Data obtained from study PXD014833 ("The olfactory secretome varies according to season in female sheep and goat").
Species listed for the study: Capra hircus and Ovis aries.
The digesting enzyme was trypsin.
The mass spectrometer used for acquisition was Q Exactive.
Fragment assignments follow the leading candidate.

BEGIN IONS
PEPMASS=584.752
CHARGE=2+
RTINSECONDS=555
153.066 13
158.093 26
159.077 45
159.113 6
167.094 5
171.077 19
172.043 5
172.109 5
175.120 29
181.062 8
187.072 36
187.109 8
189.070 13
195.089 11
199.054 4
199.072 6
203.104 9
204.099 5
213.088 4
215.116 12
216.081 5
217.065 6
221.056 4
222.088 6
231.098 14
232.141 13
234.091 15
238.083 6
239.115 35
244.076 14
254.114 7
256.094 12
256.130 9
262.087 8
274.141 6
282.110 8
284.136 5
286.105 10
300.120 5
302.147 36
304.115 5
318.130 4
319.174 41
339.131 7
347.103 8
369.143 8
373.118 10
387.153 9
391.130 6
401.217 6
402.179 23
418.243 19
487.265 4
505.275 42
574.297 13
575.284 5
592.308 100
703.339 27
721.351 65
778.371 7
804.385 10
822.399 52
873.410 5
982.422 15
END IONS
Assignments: y1+ 175.120 | y2+ 232.141 | y3+ 319.174 | y4+ 418.243 | y5+ 505.275 | y6+ 592.308 | y7+ 721.351 | y8+ 822.399 | y9+ 982.422 | b2+ 187.072 | b3+ 347.103 | y1-NH3+ 158.093 | y2-NH3+ 215.116 | y3-NH3+ 302.147 | y4-NH3+ 401.217 | y5-H2O+ 487.265 | y6-H2O+ 574.297 | y6-NH3+ 575.284 | y7-H2O+ 703.339 | y8-H2O+ 804.385 | a2+ 159.077 | int(SV-CO) 159.113 | int(SV) 187.109 | int(TE-CO) 203.104 | int(TE-H2O) 213.088 | int(TE) 231.098 | int(C(+57.02)T-CO) 234.091 | int(C(+57.02)T-H2O) 244.076 | int(SSV-H2O) 256.130 | int(C(+57.02)T) 262.087 | int(SSV) 274.141 | int(ESS-H2O) 286.105 | int(TES-H2O) 300.120 | int(ESS) 304.115 | int(TES) 318.130 | int(EC(+57.02)T-H2O) 373.118 | int(EC(+57.02)T) 391.130
Possible identities:
- GEC(+57.02)TESSVSGR | confident
Chemical formula: C43H73N15O21S | Theoretical neutral mass: 1167.4826 Da | Explained intensity: 75% | Bond coverage: 9 of 10